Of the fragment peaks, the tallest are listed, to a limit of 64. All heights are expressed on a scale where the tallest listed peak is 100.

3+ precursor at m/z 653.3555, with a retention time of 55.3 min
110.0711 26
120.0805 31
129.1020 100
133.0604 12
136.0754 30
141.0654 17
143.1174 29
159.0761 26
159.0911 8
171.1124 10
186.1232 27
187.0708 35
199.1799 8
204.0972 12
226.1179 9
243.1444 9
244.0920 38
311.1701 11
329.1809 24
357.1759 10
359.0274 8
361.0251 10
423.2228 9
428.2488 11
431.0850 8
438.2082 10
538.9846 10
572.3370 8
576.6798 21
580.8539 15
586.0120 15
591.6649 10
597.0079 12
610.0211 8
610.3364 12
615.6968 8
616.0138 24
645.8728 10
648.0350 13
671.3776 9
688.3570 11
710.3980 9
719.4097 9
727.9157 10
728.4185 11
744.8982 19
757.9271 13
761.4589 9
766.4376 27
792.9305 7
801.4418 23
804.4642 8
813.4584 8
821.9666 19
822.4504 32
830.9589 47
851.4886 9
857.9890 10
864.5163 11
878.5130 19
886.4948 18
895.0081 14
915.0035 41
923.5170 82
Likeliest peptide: GEGIILFRPSHLTNKFE
Probability: 0.90
Modified residues: none; Explained intensity: 25%; Order not shown by the fragments: G1-E2, F7-N14, K15-E17
Explained peaks: 244.0920 b3, 187.0708 b2, 120.0805 immonium F, 110.0711 immonium H, 159.0761 a2, 329.1809 a4, 801.4418 y13²⁺, 744.8982 y12²⁺, 886.4948 y15²⁺, 688.3570 y11²⁺, 857.9890 y14²⁺, 357.1759 b4, 423.2228 y3, 792.9305 y13-NH3²⁺

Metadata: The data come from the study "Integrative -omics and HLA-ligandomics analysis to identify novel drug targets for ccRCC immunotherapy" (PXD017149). Source organism: Homo sapiens. Recorded for this sample: material: tumor tissue; clinical group: clear cell renal cell carcinoma; extract: HLA class II peptides (Tü39 and L243 immunoprecipitation). Digestion: none; peptides measured without protease treatment. Mass spectrometer LTQ Orbitrap, fragmentation HCD.